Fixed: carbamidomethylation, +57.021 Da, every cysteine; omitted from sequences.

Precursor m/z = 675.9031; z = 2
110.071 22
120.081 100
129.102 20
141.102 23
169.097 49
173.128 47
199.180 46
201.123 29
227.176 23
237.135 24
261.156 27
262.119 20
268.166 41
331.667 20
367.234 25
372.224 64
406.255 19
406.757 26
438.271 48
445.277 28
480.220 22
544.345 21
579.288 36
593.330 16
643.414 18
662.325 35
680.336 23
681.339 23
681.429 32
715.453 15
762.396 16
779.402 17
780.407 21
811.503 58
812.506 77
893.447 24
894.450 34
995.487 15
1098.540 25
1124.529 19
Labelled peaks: y1-H2O = 129.102, a2 = 173.128, b2 = 201.123, y4 = 372.224, y7 = 681.429
Candidates:
1) SLGELGLPVIPAGK	about even, 60%
Observed mass: 1349.792 Da
Probable second peptide in the scan: HVENVTVNFGLPAVVAINK (3+, m/z 674.38): b2 = 237.135, y2 = 261.156, y4 = 445.277, b4 = 480.220, y5 = 544.345, b5 = 579.288, y6 = 643.414, b6 = 680.336, b7 = 779.402, y8 = 811.503, b8 = 893.447

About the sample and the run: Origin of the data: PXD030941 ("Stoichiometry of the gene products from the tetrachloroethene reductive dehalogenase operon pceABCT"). The sample comes from Dehalobacter restrictus. Proteins were proteolysed with trypsin. The instrument in this experiment was Orbitrap Exploris 480; ions were fragmented by HCD.